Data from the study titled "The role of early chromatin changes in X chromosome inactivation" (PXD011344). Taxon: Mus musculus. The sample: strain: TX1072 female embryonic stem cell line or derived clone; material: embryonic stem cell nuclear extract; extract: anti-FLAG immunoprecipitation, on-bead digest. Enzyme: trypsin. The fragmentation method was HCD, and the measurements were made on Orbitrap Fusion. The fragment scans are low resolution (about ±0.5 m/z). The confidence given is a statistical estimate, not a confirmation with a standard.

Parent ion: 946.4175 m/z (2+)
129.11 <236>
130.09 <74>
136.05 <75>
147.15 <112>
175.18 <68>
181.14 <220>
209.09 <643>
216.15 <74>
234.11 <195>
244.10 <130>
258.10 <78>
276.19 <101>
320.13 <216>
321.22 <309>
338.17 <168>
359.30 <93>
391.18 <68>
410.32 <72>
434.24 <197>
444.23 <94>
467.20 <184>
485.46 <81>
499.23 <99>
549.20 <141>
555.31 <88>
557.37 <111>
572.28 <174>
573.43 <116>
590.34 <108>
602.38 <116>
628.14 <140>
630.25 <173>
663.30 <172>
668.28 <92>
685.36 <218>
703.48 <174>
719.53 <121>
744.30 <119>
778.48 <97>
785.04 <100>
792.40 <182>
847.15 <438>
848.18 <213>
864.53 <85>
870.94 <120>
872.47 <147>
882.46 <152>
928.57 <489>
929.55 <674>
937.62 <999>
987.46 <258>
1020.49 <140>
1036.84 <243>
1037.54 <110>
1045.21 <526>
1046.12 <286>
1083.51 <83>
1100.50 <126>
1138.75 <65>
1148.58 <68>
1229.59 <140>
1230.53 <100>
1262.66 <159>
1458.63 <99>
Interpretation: HAEEYNQDLENDLSSK [0.99]
Mods: none
Calculated mass: 1890.8232 Da
Share of listed intensity explained: 49%
Bonds covered: 14 of 15
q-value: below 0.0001
Labelled peaks: 129.11 y1-H2O, 136.05 imm(Y), 147.15 y1, 181.14 a2, 209.09 b2, 216.15 y2-H2O, 234.11 y2, 320.13 b3-H2O, 321.22 y3, 338.17 b3, 434.24 y4, 467.20 b4, 549.20 y5, 630.25 b5, 663.30 y6, 744.30 b6, 792.40 y7, 872.47 b7, 937.62 parent-H2O++, 987.46 b8, 1020.49 y9, 1083.51 b9-NH3, 1100.50 b9, 1148.58 y10, 1229.59 b10, 1230.53 b10 13C, 1262.66 y11, 1458.63 b12